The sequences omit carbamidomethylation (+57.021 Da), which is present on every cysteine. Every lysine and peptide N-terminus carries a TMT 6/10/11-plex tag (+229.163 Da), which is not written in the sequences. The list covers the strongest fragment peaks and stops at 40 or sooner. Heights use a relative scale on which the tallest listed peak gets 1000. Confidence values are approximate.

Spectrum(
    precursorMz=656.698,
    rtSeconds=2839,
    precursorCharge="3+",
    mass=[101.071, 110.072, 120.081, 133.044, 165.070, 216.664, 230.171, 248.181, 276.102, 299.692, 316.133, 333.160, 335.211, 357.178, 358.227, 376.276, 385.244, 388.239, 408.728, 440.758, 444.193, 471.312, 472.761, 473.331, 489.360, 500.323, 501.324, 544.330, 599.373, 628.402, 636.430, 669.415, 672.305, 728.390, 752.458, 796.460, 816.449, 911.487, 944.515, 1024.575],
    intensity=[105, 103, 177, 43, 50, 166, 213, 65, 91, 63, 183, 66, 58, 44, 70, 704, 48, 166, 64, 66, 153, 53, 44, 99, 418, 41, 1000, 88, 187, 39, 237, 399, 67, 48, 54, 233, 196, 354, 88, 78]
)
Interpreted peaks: 501.324 [b3] | 376.276 [y1] | 489.360 [y2] | 669.415 [b5] | 911.487 [y5] | 636.430 [y3] | 796.460 [y4] | 230.171 [tag ion] | 816.449 [b6] | 316.133 [int PAM(ox)] | 120.081 [F immonium] | 388.239 [b2] | 444.193 [int PAM(ox)Q] | 101.071 [Q immonium] | 473.331 [a3] | 276.102 [int M(ox)Q] | 944.515 [b7] | 1024.575 [y6] | 672.305 [int PAM(ox)QLD] | 357.178 [int QLD] | 133.044 [C(cam) immonium]
Top hit: SAIPAM(ox)QLDCFIK
Certainty: 99%
Close rivals: none found
Elemental formula: C82[13C]8H148N18[15N]2O24S2; Calculated mass: 1967.0626 Da; Explained intensity: 79%; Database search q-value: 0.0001; Protein: Peflin (Pef1, Q641Z8); Protein positions: 232-244; Taxon: Rattus norvegicus

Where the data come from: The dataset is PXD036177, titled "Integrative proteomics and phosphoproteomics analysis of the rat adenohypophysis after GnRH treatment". Source organism: Rattus norvegicus. Conditions of this sample: material: adenohypophysis; multiplexed conditions: negative control and GnRH (gonadorelin) treated. Proteins were subjected to digestion with trypsin. Spectra were recorded on Q Exactive HF using HCD fragmentation.